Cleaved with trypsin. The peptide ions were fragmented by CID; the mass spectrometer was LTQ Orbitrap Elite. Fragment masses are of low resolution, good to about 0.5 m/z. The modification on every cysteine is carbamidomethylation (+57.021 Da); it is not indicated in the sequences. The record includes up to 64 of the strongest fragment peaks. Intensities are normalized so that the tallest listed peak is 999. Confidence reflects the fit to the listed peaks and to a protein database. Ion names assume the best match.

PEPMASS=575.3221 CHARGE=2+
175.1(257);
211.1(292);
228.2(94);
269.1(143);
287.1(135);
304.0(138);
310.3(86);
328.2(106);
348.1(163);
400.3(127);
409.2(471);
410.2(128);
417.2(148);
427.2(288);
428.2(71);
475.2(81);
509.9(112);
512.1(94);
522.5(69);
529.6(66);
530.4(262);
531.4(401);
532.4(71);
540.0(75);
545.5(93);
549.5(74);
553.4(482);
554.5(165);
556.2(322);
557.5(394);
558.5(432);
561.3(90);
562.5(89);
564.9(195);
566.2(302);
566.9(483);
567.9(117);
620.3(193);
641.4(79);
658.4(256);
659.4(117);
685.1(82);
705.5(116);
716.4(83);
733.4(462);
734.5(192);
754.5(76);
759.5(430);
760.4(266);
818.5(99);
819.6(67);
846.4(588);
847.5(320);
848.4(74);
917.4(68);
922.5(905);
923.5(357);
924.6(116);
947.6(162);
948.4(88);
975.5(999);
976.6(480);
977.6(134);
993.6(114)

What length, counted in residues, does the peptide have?
Its length is 9 residues.

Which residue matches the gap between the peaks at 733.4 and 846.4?
That is a gap of 113.0, so it matches leucine or isoleucine (L/I) (residue mass 113.1).

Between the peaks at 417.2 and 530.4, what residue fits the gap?
The difference is 113.2, which corresponds to leucine or isoleucine (L/I), residue mass 113.1.

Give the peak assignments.
175.1  y1 +R
304.0  y2 +E
417.2  y3 +I
530.4  y4 +L
658.4  y5 +Q
759.5  y6 +T
922.5  y7 +Y
540.0  y8^2 +R
228.2  b2 +AR
620.3  b5 +YTQ
733.4  b6 +L
846.4  b7 +I
975.5  b8 +E
287.1  y2-17
641.4  y5-17
211.1  b2-17
475.2  b4-17
716.4  b6-17
566.2  prec-18^2
659.4  y5 M+1
734.5  b6 M+1
760.4  y6 M+1
847.5  b7 M+1
923.5  y7 M+1
976.6  b8 M+1

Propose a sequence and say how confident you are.
ARYTQLIER
Confidence: very strong